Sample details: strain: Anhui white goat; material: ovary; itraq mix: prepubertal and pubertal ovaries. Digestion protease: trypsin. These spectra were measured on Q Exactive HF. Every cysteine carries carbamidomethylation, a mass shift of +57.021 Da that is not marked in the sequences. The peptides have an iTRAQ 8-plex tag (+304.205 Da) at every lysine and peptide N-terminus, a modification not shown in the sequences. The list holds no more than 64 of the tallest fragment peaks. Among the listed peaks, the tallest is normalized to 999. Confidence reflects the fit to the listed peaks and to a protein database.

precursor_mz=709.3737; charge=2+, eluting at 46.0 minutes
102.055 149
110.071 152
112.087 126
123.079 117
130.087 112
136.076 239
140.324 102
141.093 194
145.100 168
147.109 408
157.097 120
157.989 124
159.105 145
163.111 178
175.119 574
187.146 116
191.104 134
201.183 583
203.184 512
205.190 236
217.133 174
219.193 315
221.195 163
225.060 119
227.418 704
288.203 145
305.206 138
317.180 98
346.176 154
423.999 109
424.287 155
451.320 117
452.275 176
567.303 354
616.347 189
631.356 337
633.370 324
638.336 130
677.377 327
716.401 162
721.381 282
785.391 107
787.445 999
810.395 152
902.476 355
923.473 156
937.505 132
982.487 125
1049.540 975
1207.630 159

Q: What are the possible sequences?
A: FDAM(+15.99)PFTLR
Assignment confidence: 0.99

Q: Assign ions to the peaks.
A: 112.087 = Imm-R-NH3 | 175.119 = y1 | 288.203 = y2 | 424.287 = a1 | 452.275 = b1 | 567.303 = b2 | 616.347 = y5-NH3 | 633.370 = y5 | 638.336 = b3 | 677.377 = parent-CH4SO++ | 721.381 = b4-CH4SO | 785.391 = b4 | 787.445 = y7-CH4SO | 902.476 = y8-CH4SO

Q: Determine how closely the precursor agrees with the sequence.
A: Against the calculated m/z of 709.3762, the error is -3.5 ppm.

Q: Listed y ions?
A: y1, y2 and y5.

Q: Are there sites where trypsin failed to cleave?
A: Missed cleavages: none.

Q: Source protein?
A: Proliferation-associated protein 2G4 (PA2G4, A0A452DZ57), residues 273 to 281; number of other genes with the same peptide: 1.